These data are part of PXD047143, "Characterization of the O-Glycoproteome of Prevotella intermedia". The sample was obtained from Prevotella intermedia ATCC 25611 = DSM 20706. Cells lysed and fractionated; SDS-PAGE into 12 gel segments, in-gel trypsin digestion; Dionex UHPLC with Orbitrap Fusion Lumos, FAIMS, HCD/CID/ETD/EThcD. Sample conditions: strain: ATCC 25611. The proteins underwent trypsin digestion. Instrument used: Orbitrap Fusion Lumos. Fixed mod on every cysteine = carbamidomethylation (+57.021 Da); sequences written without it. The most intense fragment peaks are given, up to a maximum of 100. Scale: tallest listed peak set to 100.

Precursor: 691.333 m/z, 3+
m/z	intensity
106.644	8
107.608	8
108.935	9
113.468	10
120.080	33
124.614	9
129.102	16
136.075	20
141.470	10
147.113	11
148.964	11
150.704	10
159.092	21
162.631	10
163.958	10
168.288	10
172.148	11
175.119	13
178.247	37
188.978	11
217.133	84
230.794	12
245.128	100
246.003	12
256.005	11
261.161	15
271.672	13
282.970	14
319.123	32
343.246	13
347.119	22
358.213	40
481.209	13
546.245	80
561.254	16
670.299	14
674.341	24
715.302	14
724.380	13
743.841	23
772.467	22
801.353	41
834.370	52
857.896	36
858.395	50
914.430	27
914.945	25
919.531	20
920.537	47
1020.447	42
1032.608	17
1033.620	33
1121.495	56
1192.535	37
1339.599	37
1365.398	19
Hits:
1. PFIIDFFATWCKPCNR 0.99
Mods: only the fixed ones
Chemical formula: C97H138N24O23S2
Monoisotopic mass: 2070.9808 Da
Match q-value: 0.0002
Measured neutral mass: 2070.977 Da
Order not shown by the fragments: P1-F2, P13-N15
Matched peaks:
ion	m/z
y1 +R	175.119
y4 +PCN	546.245
y5 +K	674.341
y6 +C	834.370
y7 +W	1020.447
y8 +T	1121.495
y8++	561.254
y9 +A	1192.535
y10 +F	1339.599
y10++	670.299
y11++ +F	743.841
y12++ +D	801.353
y13++ +I	857.896
y14++ +I	914.430
b2 +PF	245.128
b3 +I	358.213
a2	217.133
int(FI)	261.161
int(WC-CO)	319.123
int(WC)	347.119
int(DFFA)	481.209
immonium F	120.080
immonium W	159.092
y13++ isotope	858.395